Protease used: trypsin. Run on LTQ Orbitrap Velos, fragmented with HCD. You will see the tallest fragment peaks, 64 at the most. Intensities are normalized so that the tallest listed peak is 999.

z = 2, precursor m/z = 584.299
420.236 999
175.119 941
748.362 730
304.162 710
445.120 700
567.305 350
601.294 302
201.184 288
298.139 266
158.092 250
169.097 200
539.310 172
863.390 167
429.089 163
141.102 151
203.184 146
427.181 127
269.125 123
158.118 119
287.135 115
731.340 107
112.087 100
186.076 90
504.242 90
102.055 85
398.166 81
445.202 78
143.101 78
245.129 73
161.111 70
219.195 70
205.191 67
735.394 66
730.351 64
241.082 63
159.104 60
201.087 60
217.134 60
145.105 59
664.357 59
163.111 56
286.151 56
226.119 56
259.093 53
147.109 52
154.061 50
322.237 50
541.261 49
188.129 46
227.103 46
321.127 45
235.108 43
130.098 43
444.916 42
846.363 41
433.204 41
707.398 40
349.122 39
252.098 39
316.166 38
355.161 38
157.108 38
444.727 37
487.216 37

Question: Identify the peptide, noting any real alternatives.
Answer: (+304.21)-DFPAEER 0.99

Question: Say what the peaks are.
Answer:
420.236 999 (b1)
175.119 941 (y1)
748.362 730 (y6)
304.162 710 (y2)
445.120 700 (?)
567.305 350 (b2)
601.294 302 (y5)
201.184 288 (?)
298.139 266 (PAE internal)
158.092 250 (y1-17)
169.097 200 (PA internal)
539.310 172 (a2)
863.390 167 (?)
429.089 163 (?)
141.102 151 (PA-28 internal)
203.184 146 (?)
427.181 127 (PAEE internal)
269.125 123 (?)
158.118 119 (?)
287.135 115 (y2-17)
731.340 107 (y6-17)
112.087 100 (imm R-17)
186.076 90 (?)
504.242 90 (y4)
102.055 85 (imm E)
398.166 81 (?)
445.202 78 (FPAE internal)
143.101 78 (?)
245.129 73 (FP internal)
161.111 70 (?)
219.195 70 (?)
205.191 67 (?)
735.394 66 (b4)
730.351 64 (y6-18)
241.082 63 (EE-18 internal)
159.104 60 (?)
201.087 60 (AE internal)
217.134 60 (FP-28 internal)
145.105 59 (?)
664.357 59 (b3)
163.111 56 (?)
286.151 56 (y2-18)
226.119 56 (?)
259.093 53 (EE internal)
147.109 52 (?)
154.061 50 (?)
322.237 50 (?)
541.261 49 (?)
188.129 46 (?)
227.103 46 (?)
321.127 45 (?)
235.108 43 (?)
130.098 43 (?)
444.916 42 (?)
846.363 41 (?)
433.204 41 (y3)
707.398 40 (a4)
349.122 39 (?)
252.098 39 (?)
316.166 38 (FPA internal)
355.161 38 (?)
157.108 38 (y1-18)
444.727 37 (?)
487.216 37 (y4-17)

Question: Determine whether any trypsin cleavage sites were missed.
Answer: None.

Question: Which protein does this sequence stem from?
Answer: phosphatidate phosphatase (Lpin3, A0A8I6AUU1, Rattus norvegicus), residues 538 to 544.

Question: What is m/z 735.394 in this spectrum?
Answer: m/z 735.394 is identified as b4, representing the first 4 residues (DFPA), charge 1+.